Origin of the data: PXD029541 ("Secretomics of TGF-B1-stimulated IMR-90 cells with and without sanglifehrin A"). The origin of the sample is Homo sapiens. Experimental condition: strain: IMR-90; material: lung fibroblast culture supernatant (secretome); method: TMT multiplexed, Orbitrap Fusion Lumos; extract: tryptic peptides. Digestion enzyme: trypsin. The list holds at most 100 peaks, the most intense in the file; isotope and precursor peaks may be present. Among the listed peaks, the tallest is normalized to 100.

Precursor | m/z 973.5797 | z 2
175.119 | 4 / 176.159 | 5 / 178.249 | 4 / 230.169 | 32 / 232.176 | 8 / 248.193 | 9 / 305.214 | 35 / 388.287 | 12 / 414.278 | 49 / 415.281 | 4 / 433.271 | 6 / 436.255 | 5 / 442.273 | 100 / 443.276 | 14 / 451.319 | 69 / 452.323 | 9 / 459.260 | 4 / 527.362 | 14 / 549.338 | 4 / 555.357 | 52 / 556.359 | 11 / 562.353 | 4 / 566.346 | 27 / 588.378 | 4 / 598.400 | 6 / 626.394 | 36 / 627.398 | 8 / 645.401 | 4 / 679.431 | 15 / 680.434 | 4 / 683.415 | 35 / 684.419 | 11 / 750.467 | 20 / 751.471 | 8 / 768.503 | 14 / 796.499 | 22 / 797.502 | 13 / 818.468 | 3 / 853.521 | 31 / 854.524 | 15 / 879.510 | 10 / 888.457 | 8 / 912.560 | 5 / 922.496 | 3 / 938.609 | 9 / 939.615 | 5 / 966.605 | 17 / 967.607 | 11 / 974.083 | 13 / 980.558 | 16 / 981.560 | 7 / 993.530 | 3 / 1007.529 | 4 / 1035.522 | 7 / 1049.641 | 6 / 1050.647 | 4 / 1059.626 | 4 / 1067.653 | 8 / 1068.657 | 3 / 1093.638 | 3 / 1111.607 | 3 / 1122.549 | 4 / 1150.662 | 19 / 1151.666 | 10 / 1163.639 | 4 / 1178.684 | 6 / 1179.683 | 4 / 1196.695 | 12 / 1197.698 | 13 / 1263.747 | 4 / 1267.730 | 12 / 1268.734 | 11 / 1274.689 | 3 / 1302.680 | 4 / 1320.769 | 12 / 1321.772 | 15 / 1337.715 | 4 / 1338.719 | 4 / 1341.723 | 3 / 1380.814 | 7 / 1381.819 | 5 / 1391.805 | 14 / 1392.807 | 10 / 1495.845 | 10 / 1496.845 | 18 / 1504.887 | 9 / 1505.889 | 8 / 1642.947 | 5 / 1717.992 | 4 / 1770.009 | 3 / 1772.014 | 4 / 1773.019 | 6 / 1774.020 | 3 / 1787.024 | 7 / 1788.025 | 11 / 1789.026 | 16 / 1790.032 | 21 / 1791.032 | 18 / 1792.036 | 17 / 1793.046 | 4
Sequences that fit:
- [TMTpro]-HLAGLGLTEAIDK[TMTpro] (very strong)
Modified residues: a TMTpro tag on the N-terminus and a TMTpro tag on K13
Monoisotopic mass: 1945.1494 Da
Intensity explained: 74%
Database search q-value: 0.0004
From protein: Serpin H1 (SERPINH1, P50454)
Taxon: Homo sapiens
Fragment annotation:
- y1, 451.319
- y2, 566.346
- y3, 679.431
- y4, 750.467
- y5, 879.510
- y6, 980.558
- y7, 1093.638
- y8, 1150.662
- y9, 1263.747
- y10, 1320.769
- y11, 1391.805
- y12, 1504.887
- b1, 442.273
- b2, 555.357
- b3, 626.394
- b4, 683.415
- b5, 796.499
- b6, 853.521
- b7, 966.605
- b8, 1067.653
- b9, 1196.695
- b10, 1267.730
- b11, 1380.814
- b12, 1495.845
- b8-H2O, 1049.641
- b9-H2O, 1178.684
- a1, 414.278
- a2, 527.362
- a3, 598.400
- a5, 768.503
- a7, 938.609
- intact tag, 305.214
- a1 iso1, 415.281
- b1 iso1, 443.276
- y1 iso1, 452.323
- b2 iso1, 556.359
- b3 iso1, 627.398
- y3 iso1, 680.434
- b4 iso1, 684.419
- y4 iso1, 751.471
- b5 iso1, 797.502
- b6 iso1, 854.524
- a7 iso1, 939.615
- b7 iso1, 967.607
- y6 iso1, 981.560
- b8-H2O iso1, 1050.647
- b8 iso1, 1068.657
- y8 iso1, 1151.666
- b9-H2O iso1, 1179.683
- b9 iso1, 1197.698
- b10 iso1, 1268.734
- y10 iso1, 1321.772
- b11 iso1, 1381.819
- y11 iso1, 1392.807
- y12 iso1, 1505.889